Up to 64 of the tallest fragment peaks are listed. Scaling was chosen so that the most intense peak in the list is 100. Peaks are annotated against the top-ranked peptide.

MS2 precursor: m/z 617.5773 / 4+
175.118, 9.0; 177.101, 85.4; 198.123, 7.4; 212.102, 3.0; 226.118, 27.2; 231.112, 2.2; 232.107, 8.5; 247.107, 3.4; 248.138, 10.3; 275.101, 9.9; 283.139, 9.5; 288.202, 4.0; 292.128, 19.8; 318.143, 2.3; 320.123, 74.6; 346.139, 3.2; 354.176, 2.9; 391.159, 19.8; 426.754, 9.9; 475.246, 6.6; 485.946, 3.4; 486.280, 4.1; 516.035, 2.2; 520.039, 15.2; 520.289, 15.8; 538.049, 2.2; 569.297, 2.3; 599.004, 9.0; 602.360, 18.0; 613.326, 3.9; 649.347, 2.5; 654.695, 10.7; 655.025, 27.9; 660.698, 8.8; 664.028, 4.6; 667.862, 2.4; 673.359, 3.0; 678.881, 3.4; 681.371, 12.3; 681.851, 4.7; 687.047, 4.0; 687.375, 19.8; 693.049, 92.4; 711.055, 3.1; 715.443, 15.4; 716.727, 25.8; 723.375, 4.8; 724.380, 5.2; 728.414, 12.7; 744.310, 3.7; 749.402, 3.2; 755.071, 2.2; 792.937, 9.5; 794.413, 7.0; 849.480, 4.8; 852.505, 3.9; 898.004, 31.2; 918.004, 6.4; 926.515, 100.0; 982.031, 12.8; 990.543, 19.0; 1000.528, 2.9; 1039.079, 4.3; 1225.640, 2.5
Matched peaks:
y1: 175.118
a1: 177.101
internal PQ-28: 198.123
internal PN: 212.102
internal PQ: 226.118
internal PQG: 283.139
a2: 292.128
b2: 320.123
internal APQG: 354.176
b3: 391.159
y7^2: 426.754
y12^3: 485.946
y8-18^2: 486.280
y18^4: 520.039
y18^4 isotope: 520.289
y15^3: 599.004
y5: 602.360
p-17^4: 613.326
y17^3: 660.698
y11^2: 678.881
y18^3: 693.049
y6: 715.443
y19^3: 716.727
y12^2: 728.414
y20^3: 755.071
y13^2: 792.937
y14^2: 849.480
y7: 852.505
y15^2: 898.004
y16-17^2: 918.004
y16^2: 926.515
y17-17^2: 982.031
y17^2: 990.543
y18^2: 1039.079
Plausible peptides:
1. (+57.02)-FDAPQGPIEVRPNHHISQIVR (leaning, 70%)
2. FD(+57.02)APQGPIEVRPNHHISQIVR (doubtful, 15%)

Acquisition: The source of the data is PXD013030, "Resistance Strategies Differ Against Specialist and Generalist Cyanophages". Protease: trypsin. Tandem mass spectra were obtained on Q Exactive by means of HCD fragmentation.